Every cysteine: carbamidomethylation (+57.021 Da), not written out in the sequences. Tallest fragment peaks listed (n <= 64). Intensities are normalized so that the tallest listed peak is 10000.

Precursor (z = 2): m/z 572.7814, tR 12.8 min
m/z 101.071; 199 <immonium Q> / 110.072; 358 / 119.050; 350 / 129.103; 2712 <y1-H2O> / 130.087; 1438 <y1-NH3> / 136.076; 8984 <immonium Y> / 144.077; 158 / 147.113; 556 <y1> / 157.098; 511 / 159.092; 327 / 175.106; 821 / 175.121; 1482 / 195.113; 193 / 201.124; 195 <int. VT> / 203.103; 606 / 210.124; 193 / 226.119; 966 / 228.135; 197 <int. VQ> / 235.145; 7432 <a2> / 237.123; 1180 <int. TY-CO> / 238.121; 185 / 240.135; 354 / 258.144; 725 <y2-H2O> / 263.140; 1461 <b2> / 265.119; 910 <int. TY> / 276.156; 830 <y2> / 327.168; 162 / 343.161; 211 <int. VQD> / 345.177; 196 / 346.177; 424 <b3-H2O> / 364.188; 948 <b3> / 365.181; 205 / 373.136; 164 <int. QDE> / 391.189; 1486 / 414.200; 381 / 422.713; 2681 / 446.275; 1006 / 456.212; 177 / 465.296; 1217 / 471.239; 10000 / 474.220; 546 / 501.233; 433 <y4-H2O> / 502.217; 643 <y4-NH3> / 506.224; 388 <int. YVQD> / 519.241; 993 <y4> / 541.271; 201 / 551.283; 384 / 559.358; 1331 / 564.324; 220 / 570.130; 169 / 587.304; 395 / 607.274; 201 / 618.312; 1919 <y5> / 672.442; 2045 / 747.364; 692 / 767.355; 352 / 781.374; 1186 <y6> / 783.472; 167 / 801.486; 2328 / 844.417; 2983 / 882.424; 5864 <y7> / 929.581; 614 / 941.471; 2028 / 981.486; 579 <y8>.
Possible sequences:
* YVTYVQDEK, 99%
PTMs: none
Theoretical neutral mass: 1143.5448 Da
Intensity explained: 51%
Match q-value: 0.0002
Order not shown by the fragments: Q6-D7

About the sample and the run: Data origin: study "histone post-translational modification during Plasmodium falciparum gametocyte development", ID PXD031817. The sample is from Plasmodium falciparum 3D7. The sample: strain: 3D7; material: gametocytes; extract: acid-extracted histones, in-gel digest. Digestion enzyme: trypsin. Instrument = Q Exactive Plus.